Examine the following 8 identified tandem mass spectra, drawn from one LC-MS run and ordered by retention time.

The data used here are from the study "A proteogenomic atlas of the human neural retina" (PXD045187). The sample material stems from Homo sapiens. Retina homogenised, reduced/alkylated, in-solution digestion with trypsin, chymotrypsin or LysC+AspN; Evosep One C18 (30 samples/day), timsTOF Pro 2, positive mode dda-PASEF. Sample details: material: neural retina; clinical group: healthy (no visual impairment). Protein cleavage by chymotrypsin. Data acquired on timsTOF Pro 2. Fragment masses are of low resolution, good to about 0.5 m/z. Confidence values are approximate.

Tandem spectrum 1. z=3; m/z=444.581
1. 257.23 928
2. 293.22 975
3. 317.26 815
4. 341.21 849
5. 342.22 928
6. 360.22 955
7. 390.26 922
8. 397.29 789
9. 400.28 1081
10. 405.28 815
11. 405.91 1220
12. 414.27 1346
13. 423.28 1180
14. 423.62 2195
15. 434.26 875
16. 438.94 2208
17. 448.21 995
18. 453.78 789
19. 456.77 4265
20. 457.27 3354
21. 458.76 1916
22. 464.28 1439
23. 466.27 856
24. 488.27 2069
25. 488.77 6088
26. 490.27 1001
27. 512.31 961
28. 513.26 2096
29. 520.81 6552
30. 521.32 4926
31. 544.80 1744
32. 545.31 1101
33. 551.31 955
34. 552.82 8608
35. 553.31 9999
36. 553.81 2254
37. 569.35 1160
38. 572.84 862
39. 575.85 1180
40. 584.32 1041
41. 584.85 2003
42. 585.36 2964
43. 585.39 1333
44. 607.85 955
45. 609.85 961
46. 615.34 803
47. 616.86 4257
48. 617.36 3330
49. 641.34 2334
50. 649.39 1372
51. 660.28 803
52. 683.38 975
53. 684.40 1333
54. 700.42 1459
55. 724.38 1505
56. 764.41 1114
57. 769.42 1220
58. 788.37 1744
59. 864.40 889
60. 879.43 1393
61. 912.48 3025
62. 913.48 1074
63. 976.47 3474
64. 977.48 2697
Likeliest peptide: VKKPDDGKM[Oxidation]KGL
Estimated probability: 99%
Runners-up: nothing close
Annotation: [(317.26, "y(3)"), (342.22, "b(6)^2+"), (464.28, "y(4)"), (488.77, "y(9)^2+"), (551.31, "b(5)-NH3"), (552.82, "y(10)^2+"), (616.86, "y(11)^2+"), (649.39, "y(6)"), (683.38, "b(6)"), (764.41, "y(7)"), (879.43, "y(8)"), (976.47, "y(9)"), (977.48, "y(9) isotope")]

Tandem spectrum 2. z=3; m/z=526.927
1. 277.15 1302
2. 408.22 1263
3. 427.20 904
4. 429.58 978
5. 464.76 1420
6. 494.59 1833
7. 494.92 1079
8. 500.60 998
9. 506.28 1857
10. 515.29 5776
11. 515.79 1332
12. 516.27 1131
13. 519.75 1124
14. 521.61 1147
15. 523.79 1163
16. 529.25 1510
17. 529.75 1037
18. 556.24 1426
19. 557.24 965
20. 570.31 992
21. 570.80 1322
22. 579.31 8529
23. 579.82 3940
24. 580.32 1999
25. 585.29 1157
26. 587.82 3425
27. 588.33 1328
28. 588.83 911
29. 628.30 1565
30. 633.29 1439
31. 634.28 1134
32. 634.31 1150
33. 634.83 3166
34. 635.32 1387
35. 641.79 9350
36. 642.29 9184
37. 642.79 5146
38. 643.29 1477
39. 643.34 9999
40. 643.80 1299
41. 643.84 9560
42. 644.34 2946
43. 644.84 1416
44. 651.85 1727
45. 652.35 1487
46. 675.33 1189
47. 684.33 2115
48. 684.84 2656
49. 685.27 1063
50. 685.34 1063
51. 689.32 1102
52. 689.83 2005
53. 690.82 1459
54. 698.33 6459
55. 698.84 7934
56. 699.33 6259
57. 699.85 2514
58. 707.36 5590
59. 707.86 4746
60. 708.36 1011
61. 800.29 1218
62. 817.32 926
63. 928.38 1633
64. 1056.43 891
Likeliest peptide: KDC[Carbamidomethyl]PTGRITQQQF
Estimated probability: 99%
Runners-up: nothing close
Annotation: [(277.15, "y(2)-NH3"), (408.22, "b(7)^2+"), (464.76, "b(8)^2+"), (515.29, "b(9)^2+"), (579.31, "b(10)^2+"), (585.29, "b(5)-NH3"), (588.33, "y(10)^2+"), (633.29, "y(5)-H2O"), (643.34, "b(11)^2+"), (698.33, "b(12)-H2O^2+"), (707.36, "b(12)^2+"), (928.38, "b(8)")]

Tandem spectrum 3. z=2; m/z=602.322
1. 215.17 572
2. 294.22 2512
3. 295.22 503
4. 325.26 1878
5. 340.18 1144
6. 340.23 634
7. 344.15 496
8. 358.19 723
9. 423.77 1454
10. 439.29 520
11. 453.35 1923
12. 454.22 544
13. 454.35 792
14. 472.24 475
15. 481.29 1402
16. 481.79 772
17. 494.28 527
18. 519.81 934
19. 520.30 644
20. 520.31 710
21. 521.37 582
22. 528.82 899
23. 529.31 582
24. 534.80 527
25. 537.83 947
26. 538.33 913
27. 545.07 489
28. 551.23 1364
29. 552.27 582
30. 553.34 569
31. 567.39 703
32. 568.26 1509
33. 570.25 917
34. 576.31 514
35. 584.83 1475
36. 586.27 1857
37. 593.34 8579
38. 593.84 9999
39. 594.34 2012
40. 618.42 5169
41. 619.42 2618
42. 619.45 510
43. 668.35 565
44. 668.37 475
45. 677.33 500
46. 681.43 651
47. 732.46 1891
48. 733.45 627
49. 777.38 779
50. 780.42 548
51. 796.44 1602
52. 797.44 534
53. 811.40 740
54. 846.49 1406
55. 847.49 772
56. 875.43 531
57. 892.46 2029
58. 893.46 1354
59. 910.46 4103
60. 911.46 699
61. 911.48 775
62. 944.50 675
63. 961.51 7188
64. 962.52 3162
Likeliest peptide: EIDNNPKVKF
Estimated probability: 99%
Runners-up: nothing close
Annotation: [(215.17, "a(2)"), (294.22, "y(2)"), (340.18, "b(3)-H2O"), (358.19, "b(3)"), (423.77, "y(7)^2+"), (472.24, "b(4)"), (481.29, "y(8)^2+"), (519.81, "b(9)^2+"), (521.37, "y(4)"), (528.82, "y(9)-H2O^2+"), (537.83, "y(9)^2+"), (568.26, "b(5)-H2O"), (586.27, "b(5)"), (593.34, "precursor-H2O^2+"), (618.42, "y(5)"), (619.42, "y(5) isotope"), (732.46, "y(6)"), (733.45, "y(6) isotope"), (811.40, "b(7)"), (846.49, "y(7)"), (847.49, "y(7) isotope"), (892.46, "b(8)-H2O"), (910.46, "b(8)"), (911.46, "b(8) isotope"), (944.50, "y(8)-NH3"), (961.51, "y(8)"), (962.52, "y(8) isotope")]

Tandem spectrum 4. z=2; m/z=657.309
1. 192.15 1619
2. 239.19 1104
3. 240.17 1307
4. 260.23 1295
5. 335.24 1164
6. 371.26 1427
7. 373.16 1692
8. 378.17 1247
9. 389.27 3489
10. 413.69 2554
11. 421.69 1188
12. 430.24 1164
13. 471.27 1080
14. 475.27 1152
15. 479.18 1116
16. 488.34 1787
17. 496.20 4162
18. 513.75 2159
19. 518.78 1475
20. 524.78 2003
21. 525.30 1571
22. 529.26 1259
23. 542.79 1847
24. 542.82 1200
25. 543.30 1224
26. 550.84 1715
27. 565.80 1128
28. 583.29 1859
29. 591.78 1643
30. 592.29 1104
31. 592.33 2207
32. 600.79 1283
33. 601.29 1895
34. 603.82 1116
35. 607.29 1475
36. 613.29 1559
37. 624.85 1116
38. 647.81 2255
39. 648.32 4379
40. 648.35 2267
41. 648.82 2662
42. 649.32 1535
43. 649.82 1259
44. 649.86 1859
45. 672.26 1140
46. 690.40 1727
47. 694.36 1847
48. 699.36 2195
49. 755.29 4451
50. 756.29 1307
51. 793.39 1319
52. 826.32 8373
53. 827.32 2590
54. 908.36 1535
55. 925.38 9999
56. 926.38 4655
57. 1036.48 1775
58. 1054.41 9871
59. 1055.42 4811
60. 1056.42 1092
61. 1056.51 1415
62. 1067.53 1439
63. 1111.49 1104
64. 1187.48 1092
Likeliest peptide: HNEDQMAVEKL
Estimated probability: 99%
Runners-up: nothing close
Annotation: [(260.23, "y(2)"), (371.26, "y(3)-H2O"), (389.27, "y(3)"), (471.27, "y(4)-NH3"), (479.18, "b(4)-NH3"), (488.34, "y(4)"), (496.20, "b(4)"), (607.29, "b(5)-NH3"), (648.32, "precursor-H2O^2+"), (690.40, "y(6)"), (755.29, "b(6)"), (756.29, "b(6) isotope"), (826.32, "b(7)"), (827.32, "b(7) isotope"), (908.36, "b(8)-NH3"), (925.38, "b(8)"), (926.38, "b(8) isotope"), (1036.48, "b(9)-H2O"), (1054.41, "b(9)"), (1055.42, "b(9) isotope")]

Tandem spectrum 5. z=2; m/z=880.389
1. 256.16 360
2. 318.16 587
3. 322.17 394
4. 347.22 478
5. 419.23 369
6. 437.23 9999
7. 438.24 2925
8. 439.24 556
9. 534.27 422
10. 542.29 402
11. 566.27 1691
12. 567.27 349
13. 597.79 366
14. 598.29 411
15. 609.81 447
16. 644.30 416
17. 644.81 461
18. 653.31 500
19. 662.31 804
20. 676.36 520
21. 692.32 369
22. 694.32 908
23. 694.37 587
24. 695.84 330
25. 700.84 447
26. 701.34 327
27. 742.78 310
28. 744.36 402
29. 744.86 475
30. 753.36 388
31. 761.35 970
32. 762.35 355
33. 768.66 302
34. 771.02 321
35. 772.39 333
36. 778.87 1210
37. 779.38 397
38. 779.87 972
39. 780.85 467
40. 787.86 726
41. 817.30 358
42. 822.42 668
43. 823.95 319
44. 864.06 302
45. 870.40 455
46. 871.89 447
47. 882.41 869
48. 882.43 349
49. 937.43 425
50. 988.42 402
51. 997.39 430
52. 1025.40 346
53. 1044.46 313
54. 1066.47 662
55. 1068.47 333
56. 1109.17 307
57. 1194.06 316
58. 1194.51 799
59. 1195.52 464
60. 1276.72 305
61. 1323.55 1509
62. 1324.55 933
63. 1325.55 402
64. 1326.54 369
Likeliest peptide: HVQESLQDEGAEPTGY
Estimated probability: 90%
Runners-up: nothing close
Annotation: [(322.17, "y(3)-H2O"), (347.22, "b(3)-H2O"), (419.23, "y(4)-H2O"), (437.23, "y(4)"), (438.24, "y(4) isotope"), (566.27, "y(5)"), (567.27, "y(5) isotope"), (662.31, "b(12)^2+"), (694.32, "y(7) or b(6)"), (761.35, "b(14)^2+"), (822.42, "b(7)"), (937.43, "b(8)"), (1194.51, "b(11)"), (1195.52, "b(11) isotope"), (1323.55, "b(12)"), (1324.55, "b(12) isotope")]

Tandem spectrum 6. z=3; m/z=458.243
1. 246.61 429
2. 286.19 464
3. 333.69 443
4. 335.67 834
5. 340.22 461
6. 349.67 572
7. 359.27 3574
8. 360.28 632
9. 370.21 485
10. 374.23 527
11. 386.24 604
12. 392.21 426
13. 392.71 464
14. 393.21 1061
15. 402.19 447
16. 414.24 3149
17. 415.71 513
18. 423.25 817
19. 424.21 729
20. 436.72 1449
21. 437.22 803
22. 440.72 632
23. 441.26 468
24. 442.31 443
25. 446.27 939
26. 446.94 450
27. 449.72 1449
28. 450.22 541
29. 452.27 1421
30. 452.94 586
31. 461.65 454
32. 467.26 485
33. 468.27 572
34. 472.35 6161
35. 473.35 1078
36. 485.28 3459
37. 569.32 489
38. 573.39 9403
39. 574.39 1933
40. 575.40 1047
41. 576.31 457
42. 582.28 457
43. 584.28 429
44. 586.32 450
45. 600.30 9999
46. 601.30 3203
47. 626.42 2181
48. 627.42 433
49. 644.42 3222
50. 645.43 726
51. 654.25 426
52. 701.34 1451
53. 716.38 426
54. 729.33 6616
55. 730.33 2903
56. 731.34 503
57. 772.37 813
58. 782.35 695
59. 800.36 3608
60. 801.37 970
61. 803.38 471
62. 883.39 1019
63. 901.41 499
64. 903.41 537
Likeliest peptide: RQEADEATLARL
Estimated probability: 99%
Runners-up: nothing close
Annotation: [(359.27, "y(3)"), (360.28, "y(3) isotope"), (386.24, "a(3)"), (414.24, "b(3)"), (452.27, "precursor-H2O^3+"), (467.26, "b(4)-H2O"), (468.27, "b(4)-NH3"), (472.35, "y(4)"), (473.35, "y(4) isotope"), (485.28, "b(4)"), (573.39, "y(5)"), (574.39, "y(5) isotope"), (582.28, "b(5)-H2O"), (600.30, "b(5)"), (601.30, "b(5) isotope"), (626.42, "y(6)-H2O"), (644.42, "y(6)"), (645.43, "y(6) isotope"), (729.33, "b(6)"), (730.33, "b(6) isotope"), (782.35, "b(7)-H2O"), (800.36, "b(7)"), (801.37, "b(7) isotope"), (883.39, "b(8)-H2O"), (901.41, "b(8)")]

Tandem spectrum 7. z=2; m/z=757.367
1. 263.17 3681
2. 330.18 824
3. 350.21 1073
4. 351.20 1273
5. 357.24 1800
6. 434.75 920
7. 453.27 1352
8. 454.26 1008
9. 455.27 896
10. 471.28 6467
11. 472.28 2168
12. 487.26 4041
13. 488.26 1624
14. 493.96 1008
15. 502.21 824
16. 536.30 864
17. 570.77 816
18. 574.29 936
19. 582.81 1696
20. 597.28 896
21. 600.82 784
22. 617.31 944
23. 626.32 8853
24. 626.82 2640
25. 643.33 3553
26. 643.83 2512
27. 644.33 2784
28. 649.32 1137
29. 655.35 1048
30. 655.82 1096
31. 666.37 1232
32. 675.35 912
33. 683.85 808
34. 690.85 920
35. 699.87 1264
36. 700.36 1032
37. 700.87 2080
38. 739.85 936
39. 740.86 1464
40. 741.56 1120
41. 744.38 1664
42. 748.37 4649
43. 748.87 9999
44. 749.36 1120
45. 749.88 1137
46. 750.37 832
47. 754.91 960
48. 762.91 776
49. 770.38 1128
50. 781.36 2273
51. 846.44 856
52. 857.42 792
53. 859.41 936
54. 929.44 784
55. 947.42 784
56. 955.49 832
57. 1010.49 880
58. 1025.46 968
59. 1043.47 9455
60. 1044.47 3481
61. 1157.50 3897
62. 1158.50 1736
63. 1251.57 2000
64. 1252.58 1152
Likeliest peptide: DLKNPSDSAVHSPF
Estimated probability: 99%
Runners-up: nothing close
Annotation: [(263.17, "y(2)"), (350.21, "y(3)"), (357.24, "b(3)"), (453.27, "b(4)-H2O"), (471.28, "b(4)"), (472.28, "b(4) isotope"), (487.26, "y(4)"), (488.26, "y(4) isotope"), (626.32, "b(12)^2+"), (643.33, "y(12)^2+"), (655.35, "b(6)"), (699.87, "y(13)^2+"), (744.38, "y(7)"), (748.37, "precursor-H2O^2+"), (770.38, "b(7)"), (857.42, "b(8)"), (859.41, "y(8)"), (929.44, "y(9)-NH3"), (1010.49, "b(10)-NH3"), (1025.46, "y(10)-H2O"), (1043.47, "y(10)"), (1044.47, "y(10) isotope"), (1157.50, "y(11)"), (1158.50, "y(11) isotope"), (1251.57, "b(12)"), (1252.58, "b(12) isotope")]

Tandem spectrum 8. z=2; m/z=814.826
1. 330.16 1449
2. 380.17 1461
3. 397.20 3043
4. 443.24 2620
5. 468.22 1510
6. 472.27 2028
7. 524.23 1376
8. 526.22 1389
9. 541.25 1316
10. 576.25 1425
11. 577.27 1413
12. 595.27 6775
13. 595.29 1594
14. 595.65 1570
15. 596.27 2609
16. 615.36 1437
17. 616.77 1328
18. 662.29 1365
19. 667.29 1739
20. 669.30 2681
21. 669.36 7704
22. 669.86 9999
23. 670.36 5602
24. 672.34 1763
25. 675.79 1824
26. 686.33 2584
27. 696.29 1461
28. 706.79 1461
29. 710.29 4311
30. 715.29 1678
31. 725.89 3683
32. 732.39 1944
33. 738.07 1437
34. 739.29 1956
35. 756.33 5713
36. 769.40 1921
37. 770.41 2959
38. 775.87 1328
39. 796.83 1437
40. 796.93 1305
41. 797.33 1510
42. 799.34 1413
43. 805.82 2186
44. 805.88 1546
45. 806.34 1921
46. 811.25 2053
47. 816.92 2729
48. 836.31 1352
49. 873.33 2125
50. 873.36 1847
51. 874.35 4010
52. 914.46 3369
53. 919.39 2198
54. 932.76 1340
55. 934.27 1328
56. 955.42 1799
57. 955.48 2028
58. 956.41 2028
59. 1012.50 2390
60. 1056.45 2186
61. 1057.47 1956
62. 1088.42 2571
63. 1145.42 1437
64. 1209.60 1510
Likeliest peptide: GYGPGYDYSQGSTNY
Estimated probability: 99%
Runners-up: nothing close
Annotation: [(380.17, "y(3)-NH3"), (397.20, "y(3)"), (524.23, "y(5)-NH3"), (541.25, "y(5)"), (595.27, "b(6)"), (669.36, "y(6)"), (710.29, "b(7)"), (739.29, "y(7)-NH3"), (756.33, "y(7)"), (805.82, "precursor-H2O^2+"), (873.33, "b(8)"), (919.39, "y(8)"), (1088.42, "b(10)"), (1145.42, "b(11)")]